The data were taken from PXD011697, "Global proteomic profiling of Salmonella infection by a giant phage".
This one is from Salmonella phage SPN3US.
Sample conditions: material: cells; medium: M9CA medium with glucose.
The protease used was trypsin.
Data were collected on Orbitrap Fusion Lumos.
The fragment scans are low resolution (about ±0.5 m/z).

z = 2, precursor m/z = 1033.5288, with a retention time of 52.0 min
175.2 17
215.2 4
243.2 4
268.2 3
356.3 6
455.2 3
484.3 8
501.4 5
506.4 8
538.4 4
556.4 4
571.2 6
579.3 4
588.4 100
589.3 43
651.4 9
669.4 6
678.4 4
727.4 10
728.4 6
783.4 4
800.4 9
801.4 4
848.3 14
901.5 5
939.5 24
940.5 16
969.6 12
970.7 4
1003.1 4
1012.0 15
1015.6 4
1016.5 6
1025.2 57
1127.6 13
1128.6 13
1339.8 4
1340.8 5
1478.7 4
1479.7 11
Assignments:
* 175.2 = y1
* 501.4 = y4
* 588.4 = y5
* 800.4 = y7
* 901.5 = y8
* 1127.6 = y10
* 1339.8 = y12
* 848.3 = y15 2+
* 243.2 = b2
* 571.2 = b5
* 727.4 = b6
* 939.5 = b8
* 1478.7 = b13
* 484.3 = y4-NH3
* 215.2 = a2
* 589.3 = y5 M+1
* 728.4 = b6 M+1
* 801.4 = y7 M+1
* 940.5 = b8 M+1
Peptide: ELEAQRPDLITPDSPTQR
Match confidence: almost certain, 99%
PTMs: none | Calculated monoisotopic mass: 2065.0440 Da | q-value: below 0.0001 | Measured neutral mass: 2065.043 Da | Order not shown by the fragments: E1-L2, A4-Q5, P7-D8, P12-D13, P15-Q17